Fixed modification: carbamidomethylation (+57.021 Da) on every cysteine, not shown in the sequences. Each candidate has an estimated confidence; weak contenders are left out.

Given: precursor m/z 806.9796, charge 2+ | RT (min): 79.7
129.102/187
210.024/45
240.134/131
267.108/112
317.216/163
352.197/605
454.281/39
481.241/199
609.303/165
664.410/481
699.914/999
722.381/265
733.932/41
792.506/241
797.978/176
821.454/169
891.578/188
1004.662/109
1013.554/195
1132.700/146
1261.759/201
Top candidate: TLHEQLVKPLHGLK
ID confidence: secure, 99%
Molecular formula: C74H125N21O19
Mass error: -0.9 ppm
Share of listed intensity explained: 92%
Bond coverage: 10 of 13
Species: Pseudomonas putida
Neutral mass: 1611.945 Da
Peak labels:
  699.914 y12²⁺
  352.197 b3
  664.410 y6
  722.381 b6
  792.506 y7
  1261.759 y11
  481.241 b4
  891.578 y8
  129.102 y1-H2O
  797.978 p-H2O²⁺
  821.454 b7
  609.303 b5
  317.216 y3
  1132.700 y10
  267.108 int HE
  1004.662 y9
  733.932 b13²⁺
  454.281 y4

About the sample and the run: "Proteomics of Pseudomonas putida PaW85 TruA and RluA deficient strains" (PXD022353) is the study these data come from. The sample was obtained from Pseudomonas putida KT2440. Sample details: strain: PaW85 (KT2440 isogenic); material: whole cells; genotype: wild type; medium: M9 glucose + casamino acids; time: mid-log phase. The digest was prepared with trypsin. Instrument: LTQ Orbitrap XL.